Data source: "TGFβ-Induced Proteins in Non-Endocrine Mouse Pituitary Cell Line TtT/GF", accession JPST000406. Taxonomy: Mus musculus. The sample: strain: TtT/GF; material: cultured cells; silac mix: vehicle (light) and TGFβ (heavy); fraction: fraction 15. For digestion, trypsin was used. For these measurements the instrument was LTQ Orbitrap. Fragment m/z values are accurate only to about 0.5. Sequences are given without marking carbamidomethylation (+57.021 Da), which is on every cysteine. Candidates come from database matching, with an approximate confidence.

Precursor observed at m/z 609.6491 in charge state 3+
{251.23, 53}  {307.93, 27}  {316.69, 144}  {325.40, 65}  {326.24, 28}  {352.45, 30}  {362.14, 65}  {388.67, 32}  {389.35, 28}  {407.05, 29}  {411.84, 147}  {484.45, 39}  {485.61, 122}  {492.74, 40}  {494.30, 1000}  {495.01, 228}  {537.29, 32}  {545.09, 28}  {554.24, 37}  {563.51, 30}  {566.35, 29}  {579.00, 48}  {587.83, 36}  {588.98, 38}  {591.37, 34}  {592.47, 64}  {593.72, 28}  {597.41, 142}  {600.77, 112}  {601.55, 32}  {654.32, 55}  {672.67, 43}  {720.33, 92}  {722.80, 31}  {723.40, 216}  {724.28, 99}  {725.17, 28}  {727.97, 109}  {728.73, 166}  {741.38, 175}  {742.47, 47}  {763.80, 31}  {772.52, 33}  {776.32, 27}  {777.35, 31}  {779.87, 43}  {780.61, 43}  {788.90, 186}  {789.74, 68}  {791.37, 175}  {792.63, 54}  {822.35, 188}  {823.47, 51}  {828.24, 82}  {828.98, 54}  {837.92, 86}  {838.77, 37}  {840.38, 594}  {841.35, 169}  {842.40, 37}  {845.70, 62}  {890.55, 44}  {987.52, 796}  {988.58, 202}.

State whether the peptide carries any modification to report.
Yes, list a heavy SILAC label on K17.

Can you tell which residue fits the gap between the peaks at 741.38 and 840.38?
The peaks are 99.00 apart, matching valine (V) with residue mass 99.07.

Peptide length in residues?
The peptide has 17 residues.

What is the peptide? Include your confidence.
HLEGGCSVPVAVHTVMK[+6.0201] 99%

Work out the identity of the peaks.
b2 = 251.23, b8-H2O++ = 411.84, b5 or y9++ = 494.30, b11++ = 554.24, b6 = 654.32, y6 = 720.33, b14++ = 722.80, b7 = 741.38, b7 iso1 = 742.47, b15++ = 772.52, y15++ = 788.90, y7 = 791.37, b8-H2O = 822.35, b8-H2O iso1 = 823.47, b16++ = 837.92, b8 = 840.38, b8 iso1 = 841.35, y8 = 890.55, y9 = 987.52, y9 iso1 = 988.58

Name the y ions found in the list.
y6, y7, y8, y9 and y15.